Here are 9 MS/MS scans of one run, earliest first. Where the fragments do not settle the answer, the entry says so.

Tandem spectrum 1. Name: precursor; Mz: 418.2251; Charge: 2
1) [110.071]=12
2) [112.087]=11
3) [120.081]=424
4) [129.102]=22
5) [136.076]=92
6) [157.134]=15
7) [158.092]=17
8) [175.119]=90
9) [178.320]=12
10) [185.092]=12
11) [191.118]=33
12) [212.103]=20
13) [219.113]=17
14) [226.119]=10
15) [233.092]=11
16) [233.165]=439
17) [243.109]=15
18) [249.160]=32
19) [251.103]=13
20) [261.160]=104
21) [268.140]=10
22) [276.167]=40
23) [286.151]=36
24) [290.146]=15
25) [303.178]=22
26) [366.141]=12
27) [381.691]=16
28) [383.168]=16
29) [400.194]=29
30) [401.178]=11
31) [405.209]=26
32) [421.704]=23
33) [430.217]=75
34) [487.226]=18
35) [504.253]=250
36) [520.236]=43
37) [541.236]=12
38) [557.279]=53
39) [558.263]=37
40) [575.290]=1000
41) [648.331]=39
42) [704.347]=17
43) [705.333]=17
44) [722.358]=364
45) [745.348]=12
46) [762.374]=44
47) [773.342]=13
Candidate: LFASNQR - 85%
Precursor mass error: +1.0 ppm
Neutral mass: 834.436 Da
Interpreted peaks:
* 112.087 = immonium R-NH3
* 120.081 = immonium F
* 158.092 = y(1)-NH3+
* 175.119 = y(1)+
* 191.118 = int(FA-CO)
* 219.113 = int(FA)
* 233.165 = a(2)+
* 243.109 = int(NQ)
* 261.160 = b(2)+
* 286.151 = y(2)-NH3+
* 303.178 = y(2)+
* 400.194 = y(3)-NH3+
* 401.178 = int(ASNQ)
* 487.226 = y(4)-NH3+
* 504.253 = y(4)+
* 557.279 = y(5)-H2O+
* 558.263 = y(5)-NH3+
* 575.290 = y(5)+
* 704.347 = y(6)-H2O+
* 705.333 = y(6)-NH3+
* 722.358 = y(6)+
Further peaks fit a co-eluting peptide: LYDPNKDETR (3+, m/z 417.54): y(2)+ 276.167, y(3)+ 405.209, y(4)+ 520.236, y(5)+ 648.331, y(6)+ 762.374

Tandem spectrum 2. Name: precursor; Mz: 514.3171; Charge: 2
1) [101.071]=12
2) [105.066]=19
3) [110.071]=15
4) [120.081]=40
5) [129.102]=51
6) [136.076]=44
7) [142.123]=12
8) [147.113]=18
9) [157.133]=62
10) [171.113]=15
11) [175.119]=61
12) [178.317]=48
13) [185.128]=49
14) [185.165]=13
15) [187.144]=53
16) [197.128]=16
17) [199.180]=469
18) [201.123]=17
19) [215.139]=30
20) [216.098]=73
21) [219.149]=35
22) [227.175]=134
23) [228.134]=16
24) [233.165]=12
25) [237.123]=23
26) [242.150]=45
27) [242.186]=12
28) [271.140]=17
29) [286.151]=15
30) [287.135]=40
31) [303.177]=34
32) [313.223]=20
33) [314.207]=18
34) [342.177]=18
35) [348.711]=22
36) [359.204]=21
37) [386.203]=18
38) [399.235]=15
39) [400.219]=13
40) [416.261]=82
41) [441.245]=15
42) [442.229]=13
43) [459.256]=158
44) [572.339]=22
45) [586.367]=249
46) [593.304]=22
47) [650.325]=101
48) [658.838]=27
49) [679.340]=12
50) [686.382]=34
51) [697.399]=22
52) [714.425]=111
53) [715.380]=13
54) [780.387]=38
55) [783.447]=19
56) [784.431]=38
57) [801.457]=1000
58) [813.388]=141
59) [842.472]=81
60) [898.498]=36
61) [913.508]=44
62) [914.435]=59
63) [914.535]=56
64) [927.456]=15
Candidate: LISQAVLQR - 98%
Precursor mass error: +1.0 ppm
Neutral mass: 1026.620 Da
Interpreted peaks:
* 101.071 = immonium Q
* 171.113 = int(AV)
* 175.119 = y(1)+
* 199.180 = a(2)+
* 201.123 = int(IS)
* 216.098 = int(SQ)
* 227.175 = b(2)+
* 242.150 = int(LQ)
* 286.151 = y(2)-NH3+
* 287.135 = int(SQA)
* 303.177 = y(2)+
* 314.207 = b(3)+
* 386.203 = int(SQAV)
* 399.235 = y(3)-NH3+
* 400.219 = int(ISQA)
* 416.261 = y(3)+
* 586.367 = y(5)+
* 697.399 = y(6)-NH3+
* 714.425 = y(6)+
* 783.447 = y(7)-H2O+
* 784.431 = y(7)-NH3+
* 801.457 = y(7)+
* 914.535 = y(8)+

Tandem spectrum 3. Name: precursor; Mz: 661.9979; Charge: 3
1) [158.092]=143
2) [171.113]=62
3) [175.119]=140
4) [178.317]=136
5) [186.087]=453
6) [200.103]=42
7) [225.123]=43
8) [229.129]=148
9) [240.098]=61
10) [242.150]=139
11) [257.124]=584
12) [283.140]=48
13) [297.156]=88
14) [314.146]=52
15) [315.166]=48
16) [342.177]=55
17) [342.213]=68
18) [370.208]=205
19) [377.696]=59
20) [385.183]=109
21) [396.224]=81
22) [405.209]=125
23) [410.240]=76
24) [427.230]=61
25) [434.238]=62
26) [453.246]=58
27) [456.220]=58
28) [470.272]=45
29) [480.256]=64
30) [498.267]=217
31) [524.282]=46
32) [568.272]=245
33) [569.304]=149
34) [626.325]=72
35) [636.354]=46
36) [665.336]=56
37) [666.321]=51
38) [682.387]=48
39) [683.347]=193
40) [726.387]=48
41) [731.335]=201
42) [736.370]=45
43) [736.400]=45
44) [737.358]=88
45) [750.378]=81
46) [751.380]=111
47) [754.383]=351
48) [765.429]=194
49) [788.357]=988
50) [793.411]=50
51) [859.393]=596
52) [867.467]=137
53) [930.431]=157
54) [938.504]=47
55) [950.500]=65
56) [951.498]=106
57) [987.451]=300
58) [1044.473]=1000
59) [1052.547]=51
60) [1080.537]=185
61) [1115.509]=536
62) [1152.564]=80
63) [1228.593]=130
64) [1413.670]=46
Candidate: no peptide assigned
Neutral mass: 1982.972 Da
Seems to contain ions of: NAAIGAAGGALAGGAAGYYTER (3+, m/z 661.33): y(1)+ 175.119, b(2)+ 186.087, b(3)+ 257.124, b(4)+ 370.208, y(3)+ 405.209, b(5)+ 427.230, b(6)+ 498.267, y(4)+ 568.272, b(7)+ 569.304, b(8)+ 626.325, b(9)+ 683.347, y(5)+ 731.335, b(10)+ 754.383, y(6)+ 788.357, y(7)+ 859.393, b(11)+ 867.467, y(8)+ 930.431, b(12)+ 938.504, y(9)+ 987.451, y(10)+ 1044.473, b(14)+ 1052.547, y(11)+ 1115.509, y(12)+ 1228.593, y(15)+ 1413.670

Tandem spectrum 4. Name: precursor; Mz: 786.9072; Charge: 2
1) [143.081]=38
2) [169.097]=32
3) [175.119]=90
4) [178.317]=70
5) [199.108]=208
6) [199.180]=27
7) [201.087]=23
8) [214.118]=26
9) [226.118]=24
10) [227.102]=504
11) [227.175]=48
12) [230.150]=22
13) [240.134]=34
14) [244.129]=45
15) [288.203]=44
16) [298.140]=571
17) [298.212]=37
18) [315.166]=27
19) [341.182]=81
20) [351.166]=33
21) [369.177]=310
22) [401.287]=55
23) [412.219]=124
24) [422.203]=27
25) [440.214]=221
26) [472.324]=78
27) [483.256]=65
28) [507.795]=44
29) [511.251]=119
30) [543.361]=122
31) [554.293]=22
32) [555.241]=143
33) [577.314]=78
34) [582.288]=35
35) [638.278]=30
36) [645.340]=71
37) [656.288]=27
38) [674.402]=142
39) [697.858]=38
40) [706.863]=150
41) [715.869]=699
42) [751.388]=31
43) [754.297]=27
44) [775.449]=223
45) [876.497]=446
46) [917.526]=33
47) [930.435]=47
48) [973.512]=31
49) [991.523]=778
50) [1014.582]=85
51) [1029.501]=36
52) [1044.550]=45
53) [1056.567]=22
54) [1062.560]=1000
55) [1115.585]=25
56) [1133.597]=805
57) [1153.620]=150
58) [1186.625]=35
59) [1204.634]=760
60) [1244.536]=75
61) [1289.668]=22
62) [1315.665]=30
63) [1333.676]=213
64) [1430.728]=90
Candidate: unknown
Neutral mass: 1571.800 Da

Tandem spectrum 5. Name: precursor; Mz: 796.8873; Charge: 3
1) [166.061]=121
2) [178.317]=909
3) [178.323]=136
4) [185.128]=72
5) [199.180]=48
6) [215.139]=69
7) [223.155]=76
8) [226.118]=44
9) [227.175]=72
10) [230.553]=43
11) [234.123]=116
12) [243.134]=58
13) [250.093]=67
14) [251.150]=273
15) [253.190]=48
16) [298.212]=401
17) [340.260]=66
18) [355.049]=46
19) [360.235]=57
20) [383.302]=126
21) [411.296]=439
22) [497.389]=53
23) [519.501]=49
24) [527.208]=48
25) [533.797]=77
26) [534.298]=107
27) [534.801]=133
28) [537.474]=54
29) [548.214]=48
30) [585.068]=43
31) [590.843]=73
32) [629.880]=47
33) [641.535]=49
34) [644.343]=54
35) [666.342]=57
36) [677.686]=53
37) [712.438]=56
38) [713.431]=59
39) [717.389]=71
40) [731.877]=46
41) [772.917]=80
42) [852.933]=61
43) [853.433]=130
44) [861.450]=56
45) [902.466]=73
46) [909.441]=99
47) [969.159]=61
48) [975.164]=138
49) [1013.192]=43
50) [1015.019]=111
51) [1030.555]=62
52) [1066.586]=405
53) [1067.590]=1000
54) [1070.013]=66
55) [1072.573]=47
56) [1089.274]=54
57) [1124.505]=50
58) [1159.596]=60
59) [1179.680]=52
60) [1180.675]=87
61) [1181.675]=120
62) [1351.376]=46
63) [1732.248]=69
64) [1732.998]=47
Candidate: no peptide assigned
Neutral mass: 2387.640 Da
Seems to contain ions of: IALLLPQEGPLAAVGK (2+, m/z 795.49): b(2)+ 185.128, b(3)+ 298.212, b(4)+ 411.296, y(8)+ 712.438, y(11)+ 1066.586, y(12)+ 1179.680

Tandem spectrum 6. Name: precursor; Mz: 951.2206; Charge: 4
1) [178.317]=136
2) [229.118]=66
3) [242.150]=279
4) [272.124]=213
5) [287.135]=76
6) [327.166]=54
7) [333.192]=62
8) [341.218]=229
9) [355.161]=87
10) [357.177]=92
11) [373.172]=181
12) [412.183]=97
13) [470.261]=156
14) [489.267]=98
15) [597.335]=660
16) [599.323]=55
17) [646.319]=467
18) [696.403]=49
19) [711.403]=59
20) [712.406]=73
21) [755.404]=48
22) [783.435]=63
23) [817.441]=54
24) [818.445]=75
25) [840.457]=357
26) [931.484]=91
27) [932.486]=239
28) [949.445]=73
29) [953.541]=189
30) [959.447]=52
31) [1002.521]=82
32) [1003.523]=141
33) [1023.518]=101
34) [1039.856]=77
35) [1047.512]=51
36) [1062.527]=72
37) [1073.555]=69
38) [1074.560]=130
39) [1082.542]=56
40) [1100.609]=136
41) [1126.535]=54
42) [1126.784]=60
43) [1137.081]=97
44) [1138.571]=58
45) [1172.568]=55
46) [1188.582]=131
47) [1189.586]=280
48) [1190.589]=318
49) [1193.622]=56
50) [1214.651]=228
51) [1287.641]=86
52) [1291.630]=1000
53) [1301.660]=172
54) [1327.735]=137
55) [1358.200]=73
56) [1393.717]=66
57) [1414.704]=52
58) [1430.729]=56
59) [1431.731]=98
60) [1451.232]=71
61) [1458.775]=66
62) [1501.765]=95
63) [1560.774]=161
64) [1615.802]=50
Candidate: no reliable match
Neutral mass: 3800.853 Da

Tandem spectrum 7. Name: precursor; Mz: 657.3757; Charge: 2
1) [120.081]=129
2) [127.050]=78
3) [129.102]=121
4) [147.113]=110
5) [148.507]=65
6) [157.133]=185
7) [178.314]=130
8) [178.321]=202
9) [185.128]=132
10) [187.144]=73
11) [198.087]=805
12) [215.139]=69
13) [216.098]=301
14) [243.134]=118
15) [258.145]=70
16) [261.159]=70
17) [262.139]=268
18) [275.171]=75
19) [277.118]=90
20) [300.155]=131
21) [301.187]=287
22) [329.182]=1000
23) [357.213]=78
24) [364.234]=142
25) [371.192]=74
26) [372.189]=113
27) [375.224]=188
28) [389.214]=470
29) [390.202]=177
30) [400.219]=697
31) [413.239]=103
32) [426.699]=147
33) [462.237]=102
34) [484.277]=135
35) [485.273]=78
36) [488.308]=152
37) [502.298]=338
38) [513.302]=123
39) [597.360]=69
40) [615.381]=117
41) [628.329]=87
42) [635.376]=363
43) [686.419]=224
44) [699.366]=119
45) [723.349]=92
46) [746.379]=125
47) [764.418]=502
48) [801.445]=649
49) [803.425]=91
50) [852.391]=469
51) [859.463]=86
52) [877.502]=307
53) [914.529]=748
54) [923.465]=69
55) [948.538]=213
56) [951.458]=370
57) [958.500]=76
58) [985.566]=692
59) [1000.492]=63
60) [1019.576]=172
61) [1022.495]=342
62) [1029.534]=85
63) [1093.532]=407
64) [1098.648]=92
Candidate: none found
Neutral mass: 1312.737 Da

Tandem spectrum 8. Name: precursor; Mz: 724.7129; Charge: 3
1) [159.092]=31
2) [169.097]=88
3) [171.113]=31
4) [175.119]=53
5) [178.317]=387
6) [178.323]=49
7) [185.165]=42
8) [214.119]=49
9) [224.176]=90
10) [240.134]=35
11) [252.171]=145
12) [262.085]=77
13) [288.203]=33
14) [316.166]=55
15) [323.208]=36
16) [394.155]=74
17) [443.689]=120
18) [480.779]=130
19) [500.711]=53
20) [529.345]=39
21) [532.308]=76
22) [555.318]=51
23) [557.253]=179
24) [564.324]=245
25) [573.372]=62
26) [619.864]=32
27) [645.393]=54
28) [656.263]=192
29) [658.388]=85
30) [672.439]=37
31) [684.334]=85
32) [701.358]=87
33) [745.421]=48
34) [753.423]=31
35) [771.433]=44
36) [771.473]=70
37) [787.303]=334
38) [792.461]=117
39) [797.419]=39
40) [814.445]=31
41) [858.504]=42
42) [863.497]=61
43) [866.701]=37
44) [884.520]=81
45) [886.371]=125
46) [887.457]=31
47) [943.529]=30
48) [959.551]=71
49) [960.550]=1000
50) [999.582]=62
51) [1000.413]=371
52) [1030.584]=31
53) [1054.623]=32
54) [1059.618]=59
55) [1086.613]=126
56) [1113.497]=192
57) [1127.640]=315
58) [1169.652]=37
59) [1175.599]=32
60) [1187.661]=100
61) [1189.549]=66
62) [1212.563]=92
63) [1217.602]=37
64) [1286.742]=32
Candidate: TRLLAESLVDGGYIFDQFK - 60%
Neutral mass: 2171.117 Da
Interpreted peaks:
* 684.334 = y(5)+
* 701.358 = y(12)++
* 753.423 = b(7)-H2O+
* 771.433 = b(7)+
* 797.419 = y(6)+
* 884.520 = b(8)+
* 1189.549 = y(10)+

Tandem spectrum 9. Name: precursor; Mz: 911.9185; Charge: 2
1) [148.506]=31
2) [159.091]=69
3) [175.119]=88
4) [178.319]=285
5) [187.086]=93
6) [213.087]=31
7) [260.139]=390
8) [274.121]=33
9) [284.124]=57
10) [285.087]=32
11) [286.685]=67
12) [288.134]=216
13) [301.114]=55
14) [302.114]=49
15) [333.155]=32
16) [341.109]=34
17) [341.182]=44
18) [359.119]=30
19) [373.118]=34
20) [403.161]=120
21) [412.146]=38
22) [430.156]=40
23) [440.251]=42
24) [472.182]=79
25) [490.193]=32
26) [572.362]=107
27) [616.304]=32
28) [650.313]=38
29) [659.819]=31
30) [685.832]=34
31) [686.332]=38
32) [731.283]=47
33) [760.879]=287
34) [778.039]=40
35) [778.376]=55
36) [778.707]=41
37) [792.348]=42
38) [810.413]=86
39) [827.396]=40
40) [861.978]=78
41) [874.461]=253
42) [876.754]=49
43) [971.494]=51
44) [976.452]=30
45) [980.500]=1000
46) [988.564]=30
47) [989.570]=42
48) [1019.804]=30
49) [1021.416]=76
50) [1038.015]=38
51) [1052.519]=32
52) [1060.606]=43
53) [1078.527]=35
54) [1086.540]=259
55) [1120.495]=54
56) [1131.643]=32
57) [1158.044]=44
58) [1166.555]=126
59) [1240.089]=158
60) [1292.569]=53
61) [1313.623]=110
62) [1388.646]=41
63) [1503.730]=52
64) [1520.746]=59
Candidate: no peptide assigned
Neutral mass: 1821.822 Da

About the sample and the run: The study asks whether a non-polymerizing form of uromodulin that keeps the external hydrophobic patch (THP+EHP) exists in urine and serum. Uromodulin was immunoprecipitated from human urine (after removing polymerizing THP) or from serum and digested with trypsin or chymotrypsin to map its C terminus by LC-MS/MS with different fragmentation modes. Experimental condition: organism: Homo sapiens; method: Orbitrap Fusion Lumos, trypsin digest, EThcD. The protease here was trypsin. Method used for fragmentation: HCD.